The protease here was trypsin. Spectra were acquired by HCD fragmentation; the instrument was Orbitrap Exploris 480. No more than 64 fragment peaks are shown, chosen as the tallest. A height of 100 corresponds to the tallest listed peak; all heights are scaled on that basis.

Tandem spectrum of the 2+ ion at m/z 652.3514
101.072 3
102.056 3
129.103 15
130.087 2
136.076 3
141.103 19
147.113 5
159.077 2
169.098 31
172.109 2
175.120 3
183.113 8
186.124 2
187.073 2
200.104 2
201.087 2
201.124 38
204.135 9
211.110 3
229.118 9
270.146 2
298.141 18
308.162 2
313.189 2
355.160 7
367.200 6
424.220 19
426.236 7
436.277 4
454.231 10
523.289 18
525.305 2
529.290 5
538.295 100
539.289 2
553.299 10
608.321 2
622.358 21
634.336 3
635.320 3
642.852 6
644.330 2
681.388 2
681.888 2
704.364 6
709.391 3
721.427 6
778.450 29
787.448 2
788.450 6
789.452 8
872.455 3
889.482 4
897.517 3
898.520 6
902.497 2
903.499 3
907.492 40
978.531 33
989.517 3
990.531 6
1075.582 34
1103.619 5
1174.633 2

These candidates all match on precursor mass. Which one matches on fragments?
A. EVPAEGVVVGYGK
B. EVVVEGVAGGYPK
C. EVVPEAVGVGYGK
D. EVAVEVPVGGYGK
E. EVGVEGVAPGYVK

The answer is A, EVPAEGVVVGYGK.

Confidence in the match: confident
Interpreted peaks: 102.056 [a1] | 129.103 [y1-H2O] | 130.087 [y1-NH3] | 136.076 [Imm-Y] | 141.103 [int PA-CO] | 147.113 [y1] | 159.077 [int EG-CO] | 169.098 [int PA] | 186.124 [y2-H2O] | 187.073 [int EG] | 201.087 [int AE] | 201.124 [a2] | 204.135 [y2] | 211.110 [b2-H2O] | 229.118 [b2] | 298.141 [int PAE] | 308.162 [b3-H2O] | 355.160 [int PAEG] | 367.200 [y3] | 424.220 [y4] | 454.231 [int PAEGV] | 523.289 [y5] | 529.290 [y11-H2O^2] | 538.295 [y11^2] | 553.299 [int PAEGVV] | 622.358 [y6] | 721.427 [y7] | 778.450 [y8] | 889.482 [y9-H2O] | 907.492 [y9] | 978.531 [y10] | 1075.582 [y11]